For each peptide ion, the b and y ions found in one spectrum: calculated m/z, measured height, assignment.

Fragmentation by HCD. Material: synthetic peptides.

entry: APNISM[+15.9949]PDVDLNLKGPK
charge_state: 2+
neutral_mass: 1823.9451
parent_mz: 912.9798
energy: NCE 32
msms:
  - mz: 169.097
    intensity: 4
    assignment: "b2+"
  - mz: 244.166
    intensity: 4
    assignment: "y2+"
  - mz: 283.140
    intensity: 33
    assignment: "b3+"
  - mz: 301.187
    intensity: 30
    assignment: "y3+"
  - mz: 396.224
    intensity: 27
    assignment: "b4+"
  - mz: 429.282
    intensity: 13
    assignment: "y4+"
  - mz: 483.256
    intensity: 16
    assignment: "b5+"
  - mz: 542.366
    intensity: 4
    assignment: "y5+"
  - mz: 598.338
    intensity: 4
    assignment: "y11++"
  - mz: 630.292
    intensity: 18
    assignment: "b6+"
  - mz: 769.493
    intensity: 6
    assignment: "y7+"
  - mz: 842.371
    intensity: 4
    assignment: "b8+"
  - mz: 877.461
    intensity: 6
    assignment: "y16++"
  - mz: 884.520
    intensity: 16
    assignment: "y8+"
  - mz: 983.588
    intensity: 7
    assignment: "y9+"
  - mz: 1195.668
    intensity: 100
    assignment: "y11+"
  - mz: 1342.703
    intensity: 12
    assignment: "y12+"
  - mz: 1429.736
    intensity: 23
    assignment: "y13+"

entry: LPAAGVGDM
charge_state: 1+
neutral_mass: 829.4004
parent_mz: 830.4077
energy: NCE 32
msms:
  - mz: 150.058
    intensity: 34
    assignment: "y1+"
  - mz: 211.144
    intensity: 69
    assignment: "b2+"
  - mz: 265.085
    intensity: 21
    assignment: "y2+"
  - mz: 282.181
    intensity: 94
    assignment: "b3+"
  - mz: 322.107
    intensity: 35
    assignment: "y3+"
  - mz: 353.218
    intensity: 72
    assignment: "b4+"
  - mz: 410.240
    intensity: 94
    assignment: "b5+"
  - mz: 421.175
    intensity: 20
    assignment: "y4+"
  - mz: 478.197
    intensity: 25
    assignment: "y5+"
  - mz: 509.308
    intensity: 66
    assignment: "b6+"
  - mz: 549.234
    intensity: 46
    assignment: "y6+"
  - mz: 566.330
    intensity: 15
    assignment: "b7+"
  - mz: 620.271
    intensity: 8
    assignment: "y7+"
  - mz: 681.357
    intensity: 44
    assignment: "b8+"
  - mz: 717.324
    intensity: 100
    assignment: "y8+"

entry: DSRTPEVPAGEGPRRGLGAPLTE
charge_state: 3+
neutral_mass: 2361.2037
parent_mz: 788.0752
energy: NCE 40
msms:
  - mz: 148.060
    intensity: 75
    assignment: "y1+"
  - mz: 203.066
    intensity: 21
    assignment: "b2+"
  - mz: 249.108
    intensity: 85
    assignment: "y2+"
  - mz: 359.167
    intensity: 45
    assignment: "b3+"
  - mz: 459.245
    intensity: 36
    assignment: "y4+"
  - mz: 460.215
    intensity: 24
    assignment: "b4+"
  - mz: 530.282
    intensity: 11
    assignment: "y5+"
  - mz: 612.346
    intensity: 100
    assignment: "y12++"
  - mz: 686.310
    intensity: 90
    assignment: "b6+"
  - mz: 785.379
    intensity: 56
    assignment: "b7+"
  - mz: 789.423
    intensity: 58
    assignment: "y16++"
  - mz: 838.958
    intensity: 48
    assignment: "y17++"
  - mz: 903.479
    intensity: 12
    assignment: "y18++"
  - mz: 952.005
    intensity: 71
    assignment: "y19++"
  - mz: 952.490
    intensity: 50
    assignment: "b19++"
  - mz: 1002.529
    intensity: 14
    assignment: "y20++"

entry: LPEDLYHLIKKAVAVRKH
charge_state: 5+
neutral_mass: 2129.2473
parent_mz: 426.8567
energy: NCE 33
msms:
  - mz: 156.077
    intensity: 100
    assignment: "y1+"
  - mz: 211.144
    intensity: 8
    assignment: "b2+"
  - mz: 270.174
    intensity: 3
    assignment: "y4++"
  - mz: 284.172
    intensity: 3
    assignment: "y2+"
  - mz: 303.531
    intensity: 2
    assignment: "y8+++"
  - mz: 305.693
    intensity: 9
    assignment: "y5++"
  - mz: 346.229
    intensity: 8
    assignment: "y9+++"
  - mz: 355.227
    intensity: 11
    assignment: "y6++"
  - mz: 383.924
    intensity: 3
    assignment: "y10+++"
  - mz: 390.746
    intensity: 15
    assignment: "y7++"
  - mz: 421.619
    intensity: 10
    assignment: "y11+++"
  - mz: 434.714
    intensity: 7
    assignment: "b7++"
  - mz: 440.273
    intensity: 8
    assignment: "y3+"
  - mz: 454.793
    intensity: 17
    assignment: "y8++"
  - mz: 455.214
    intensity: 19
    assignment: "b4+"
  - mz: 467.305
    intensity: 17
    assignment: "y12+++"
  - mz: 518.841
    intensity: 17
    assignment: "y9++"
  - mz: 521.660
    intensity: 8
    assignment: "y13+++"
  - mz: 539.341
    intensity: 19
    assignment: "y4+"
  - mz: 559.354
    intensity: 3
    assignment: "y14+++"
  - mz: 575.383
    intensity: 11
    assignment: "y10++"
  - mz: 597.697
    intensity: 9
    assignment: "y15+++"
  - mz: 610.378
    intensity: 55
    assignment: "y5+"
  - mz: 631.925
    intensity: 18
    assignment: "y11++"
  - mz: 640.711
    intensity: 6
    assignment: "y16+++"
  - mz: 700.454
    intensity: 11
    assignment: "y12++"
  - mz: 709.447
    intensity: 25
    assignment: "y6+"
  - mz: 780.484
    intensity: 34
    assignment: "y7+"
  - mz: 781.986
    intensity: 4
    assignment: "y13++"
  - mz: 868.420
    intensity: 5
    assignment: "b7+"
  - mz: 908.579
    intensity: 11
    assignment: "y8+"
  - mz: 981.504
    intensity: 3
    assignment: "b8+"
  - mz: 1036.674
    intensity: 3
    assignment: "y9+"
  - mz: 1149.758
    intensity: 2
    assignment: "y10+"

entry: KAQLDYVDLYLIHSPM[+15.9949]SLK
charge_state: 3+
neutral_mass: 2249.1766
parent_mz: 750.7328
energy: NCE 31
msms:
  - mz: 110.071
    intensity: 52
    assignment: "immonium H"
  - mz: 147.113
    intensity: 55
    assignment: "y1+"
  - mz: 200.139
    intensity: 20
    assignment: "b2+"
  - mz: 260.197
    intensity: 12
    assignment: "y2+"
  - mz: 328.198
    intensity: 10
    assignment: "b3+"
  - mz: 408.208
    intensity: 51
    assignment: "y7++"
  - mz: 441.282
    intensity: 6
    assignment: "b4+"
  - mz: 467.237
    intensity: 8
    assignment: "b8++"
  - mz: 521.292
    intensity: 9
    assignment: "y9++"
  - mz: 523.779
    intensity: 13
    assignment: "b9++"
  - mz: 556.309
    intensity: 21
    assignment: "b5+"
  - mz: 591.317
    intensity: 54
    assignment: "y5+"
  - mz: 602.823
    intensity: 8
    assignment: "y10++"
  - mz: 605.311
    intensity: 11
    assignment: "b10++"
  - mz: 659.365
    intensity: 9
    assignment: "y11++"
  - mz: 678.349
    intensity: 90
    assignment: "y6+"
  - mz: 718.395
    intensity: 42
    assignment: "b12++"
  - mz: 815.408
    intensity: 100
    assignment: "y7+"
  - mz: 818.441
    intensity: 11
    assignment: "b7+"
  - mz: 830.441
    intensity: 29
    assignment: "b14++"
  - mz: 905.458
    intensity: 24
    assignment: "y15++"
  - mz: 928.492
    intensity: 55
    assignment: "y8+"
  - mz: 933.468
    intensity: 72
    assignment: "b8+"
  - mz: 962.000
    intensity: 11
    assignment: "y16++"
  - mz: 1041.576
    intensity: 27
    assignment: "y9+"
  - mz: 1046.552
    intensity: 82
    assignment: "b9+"
  - mz: 1052.543
    intensity: 26
    assignment: "b18++"
  - mz: 1061.548
    intensity: 11
    assignment: "y18++"
  - mz: 1204.639
    intensity: 11
    assignment: "y10+"
  - mz: 1209.615
    intensity: 47
    assignment: "b10+"
  - mz: 1322.699
    intensity: 13
    assignment: "b11+"
  - mz: 1435.783
    intensity: 11
    assignment: "b12+"

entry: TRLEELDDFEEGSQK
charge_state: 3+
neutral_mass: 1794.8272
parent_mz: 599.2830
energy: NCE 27
msms:
  - mz: 147.113
    intensity: 39
    assignment: "y1+"
  - mz: 275.171
    intensity: 6
    assignment: "y2+"
  - mz: 315.166
    intensity: 6
    assignment: "b5++"
  - mz: 362.203
    intensity: 11
    assignment: "y3+"
  - mz: 371.240
    intensity: 4
    assignment: "b3+"
  - mz: 371.708
    intensity: 7
    assignment: "b6++"
  - mz: 412.693
    intensity: 16
    assignment: "y7++"
  - mz: 419.225
    intensity: 51
    assignment: "y4+"
  - mz: 429.222
    intensity: 9
    assignment: "b7++"
  - mz: 470.206
    intensity: 3
    assignment: "y8++"
  - mz: 486.735
    intensity: 25
    assignment: "b8++"
  - mz: 500.283
    intensity: 23
    assignment: "b4+"
  - mz: 548.267
    intensity: 80
    assignment: "y5+"
  - mz: 560.269
    intensity: 6
    assignment: "b9++"
  - mz: 624.791
    intensity: 4
    assignment: "b10++"
  - mz: 629.325
    intensity: 81
    assignment: "b5+"
  - mz: 677.310
    intensity: 82
    assignment: "y6+"
  - mz: 742.409
    intensity: 36
    assignment: "b6+"
  - mz: 761.339
    intensity: 8
    assignment: "b13++"
  - mz: 824.378
    intensity: 38
    assignment: "y7+"
  - mz: 857.436
    intensity: 30
    assignment: "b7+"
  - mz: 939.405
    intensity: 25
    assignment: "y8+"
  - mz: 972.463
    intensity: 100
    assignment: "b8+"
  - mz: 1054.432
    intensity: 24
    assignment: "y9+"
  - mz: 1119.532
    intensity: 26
    assignment: "b9+"
  - mz: 1248.574
    intensity: 8
    assignment: "b10+"

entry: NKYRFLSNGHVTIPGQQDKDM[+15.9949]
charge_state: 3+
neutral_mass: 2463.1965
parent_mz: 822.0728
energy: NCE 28
msms:
  - mz: 166.053
    intensity: 15
    assignment: "y1+"
  - mz: 467.700
    intensity: 8
    assignment: "y8++"
  - mz: 609.312
    intensity: 41
    assignment: "b10++"
  - mz: 658.847
    intensity: 46
    assignment: "b11++"
  - mz: 709.370
    intensity: 39
    assignment: "b12++"
  - mz: 709.378
    intensity: 39
    assignment: "b5+"
  - mz: 765.912
    intensity: 62
    assignment: "b13++"
  - mz: 814.439
    intensity: 9
    assignment: "b14++"
  - mz: 842.950
    intensity: 6
    assignment: "b15++"
  - mz: 934.393
    intensity: 100
    assignment: "y8+"
  - mz: 1047.478
    intensity: 7
    assignment: "y9+"
  - mz: 1092.569
    intensity: 8
    assignment: "b19++"
  - mz: 1148.525
    intensity: 17
    assignment: "y10+"
  - mz: 1247.594
    intensity: 7
    assignment: "y11+"